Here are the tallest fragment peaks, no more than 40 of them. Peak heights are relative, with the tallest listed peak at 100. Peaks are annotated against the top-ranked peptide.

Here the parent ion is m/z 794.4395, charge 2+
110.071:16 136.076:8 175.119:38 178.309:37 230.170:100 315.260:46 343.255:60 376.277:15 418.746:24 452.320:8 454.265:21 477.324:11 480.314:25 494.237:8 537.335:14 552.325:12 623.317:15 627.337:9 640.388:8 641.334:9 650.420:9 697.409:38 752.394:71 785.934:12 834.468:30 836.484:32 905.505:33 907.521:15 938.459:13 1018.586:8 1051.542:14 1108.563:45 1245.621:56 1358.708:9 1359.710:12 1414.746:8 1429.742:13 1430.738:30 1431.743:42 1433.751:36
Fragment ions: 175.119: y1 +R, 752.394: y6, 938.459: y8 +AD, 1051.542: y9 +L, 1108.563: y10 +G, 1245.621: y11 +H, 623.317: y11^2, 343.255: b1 +(+229.16)-I, 480.314: b2 +H, 537.335: b3 +G, 650.420: b4 +L, 836.484: b6 +AD, 418.746: b6^2, 907.521: b7 +A, 454.265: b7^2, 552.325: b9-H2O^2, 315.260: a1, 452.320: a2, 785.934: precursor-NH3^2, 110.071: immonium H, 136.076: immonium Y, 230.170: intact tag
Peptide candidates:
1) (+229.16)-IHGLADALTYER - near certain, 99%
Modifications: a TMT 6/10/11-plex tag on the N-terminus
Calculated mass: 1586.8619 Da
Precursor mass error: +1.6 ppm
Cleavages seen: 7 of 11
Observed mass: 1586.864 Da

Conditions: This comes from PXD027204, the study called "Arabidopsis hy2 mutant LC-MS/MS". The sample material stems from Arabidopsis thaliana. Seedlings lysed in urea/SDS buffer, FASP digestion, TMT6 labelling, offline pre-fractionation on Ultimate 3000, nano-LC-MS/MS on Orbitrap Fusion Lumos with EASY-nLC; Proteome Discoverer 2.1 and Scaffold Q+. The digest was prepared with trypsin. Measured on Orbitrap Fusion Lumos (HCD).